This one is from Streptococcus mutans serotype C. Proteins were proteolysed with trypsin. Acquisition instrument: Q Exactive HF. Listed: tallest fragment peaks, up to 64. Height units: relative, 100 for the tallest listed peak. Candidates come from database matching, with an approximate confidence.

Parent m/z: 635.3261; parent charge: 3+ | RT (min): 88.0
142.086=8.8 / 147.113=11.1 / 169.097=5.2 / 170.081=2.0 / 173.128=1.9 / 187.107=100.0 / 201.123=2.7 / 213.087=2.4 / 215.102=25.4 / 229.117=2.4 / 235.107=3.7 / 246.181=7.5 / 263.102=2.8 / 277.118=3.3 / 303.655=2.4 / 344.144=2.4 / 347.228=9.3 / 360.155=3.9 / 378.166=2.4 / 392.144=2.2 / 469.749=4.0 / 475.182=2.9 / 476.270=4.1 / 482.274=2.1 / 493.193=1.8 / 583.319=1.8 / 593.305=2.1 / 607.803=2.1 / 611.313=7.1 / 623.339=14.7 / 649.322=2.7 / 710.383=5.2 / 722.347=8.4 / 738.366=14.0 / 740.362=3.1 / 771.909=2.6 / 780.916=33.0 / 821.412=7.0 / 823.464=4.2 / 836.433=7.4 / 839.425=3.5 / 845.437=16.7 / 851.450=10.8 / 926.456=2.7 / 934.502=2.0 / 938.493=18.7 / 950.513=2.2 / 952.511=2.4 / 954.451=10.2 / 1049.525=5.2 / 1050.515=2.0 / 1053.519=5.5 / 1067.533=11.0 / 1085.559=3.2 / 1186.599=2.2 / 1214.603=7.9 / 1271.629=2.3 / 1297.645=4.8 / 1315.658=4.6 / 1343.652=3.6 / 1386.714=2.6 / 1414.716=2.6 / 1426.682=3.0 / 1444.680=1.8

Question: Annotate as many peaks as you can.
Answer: 147.113 y1; 246.181 y2; 347.228 y3; 476.270 y4; 623.339 y5; 738.366 y6; 851.450 y7; 950.513 y8; 780.916 y13(2+); 845.437 y14(2+); 215.102 b2; 344.144 b3; 710.383 b6; 954.451 b8; 1053.519 b9; 771.909 y13-H2O(2+); 836.433 y14-H2O(2+); 187.107 a2; 926.456 a8; 173.128 int TV-CO; 201.123 int TV; 229.117 int VE; 235.107 int DF-CO; 263.102 int DF; 277.118 int FE; 360.155 int FET-H2O; 378.166 int FET; 392.144 int DFE; 482.274 int PIRD; 493.193 int DFET; 611.313 int PIRDE

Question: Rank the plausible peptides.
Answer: DVEPIRDEVLDFETVK
Match confidence: almost certain, 99%

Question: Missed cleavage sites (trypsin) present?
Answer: 1, C-terminal to R6.

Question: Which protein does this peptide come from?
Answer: Formate acetyltransferase (pfl, Q59934), residues 461 to 476.

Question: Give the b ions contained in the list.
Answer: b2, b3, b6, b8 and b9.

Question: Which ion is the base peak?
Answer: The peak at m/z 187.107 belongs to a2, i.e. the first 2 residues (DV), charge 1+, minus CO.